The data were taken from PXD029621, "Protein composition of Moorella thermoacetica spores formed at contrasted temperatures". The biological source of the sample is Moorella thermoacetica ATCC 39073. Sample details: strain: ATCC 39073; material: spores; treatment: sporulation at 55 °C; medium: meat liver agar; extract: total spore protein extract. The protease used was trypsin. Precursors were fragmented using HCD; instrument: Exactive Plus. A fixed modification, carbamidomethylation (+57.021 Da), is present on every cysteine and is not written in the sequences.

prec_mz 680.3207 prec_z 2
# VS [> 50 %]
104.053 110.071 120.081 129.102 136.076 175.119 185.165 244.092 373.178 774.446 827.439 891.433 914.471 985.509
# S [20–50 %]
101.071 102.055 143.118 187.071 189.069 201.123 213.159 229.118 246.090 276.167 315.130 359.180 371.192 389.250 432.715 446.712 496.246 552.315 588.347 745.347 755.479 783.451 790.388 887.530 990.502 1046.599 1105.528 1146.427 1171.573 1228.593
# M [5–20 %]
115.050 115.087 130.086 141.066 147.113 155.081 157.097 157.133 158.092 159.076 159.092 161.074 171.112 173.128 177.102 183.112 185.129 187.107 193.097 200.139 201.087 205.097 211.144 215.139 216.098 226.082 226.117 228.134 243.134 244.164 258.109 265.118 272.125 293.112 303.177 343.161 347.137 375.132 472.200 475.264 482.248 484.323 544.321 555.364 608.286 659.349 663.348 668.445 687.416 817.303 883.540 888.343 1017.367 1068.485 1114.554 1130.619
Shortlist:
- MGGEASFQYITR, probability 0.99
Modifications: none; Theoretical neutral mass: 1358.6289 Da; Precursor mass error: -1.5 ppm; Intensity explained: 39%; Bonds covered: 10 of 11; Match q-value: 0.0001; Observed mass: 1358.627 Da; Residues the ladder does not order: F7-Q8
Peak identities: 101.071 = immonium Q, 102.055 = immonium E, 104.053 = immonium M, 120.081 = immonium F, 136.076 = immonium Y, 158.092 = y1-NH3, 161.074 = a2, 175.119 = y1, 189.069 = b2, 226.082 = int GGE-H2O, 244.092 = int GGE, 246.090 = b3, 258.109 = int GEA, 276.167 = y2, 315.130 = int GGEA, 347.137 = a4, 375.132 = b4, 389.250 = y3, 552.315 = y4, 663.348 = y5-NH3, 827.439 = y6, 914.471 = y7, 985.509 = y8, 1114.554 = y9, 1171.573 = y10, 1228.593 = y11
Probable co-eluting peptide: VENEISVLATQR, charge 2, m/z 679.87; its peaks: 229.118 = b2, 303.177 = y2, 343.161 = b3, 472.200 = b4, 475.264 = y4, 588.347 = y5, 687.416 = y6, 774.446 = y7, 887.530 = y8, 1130.619 = y10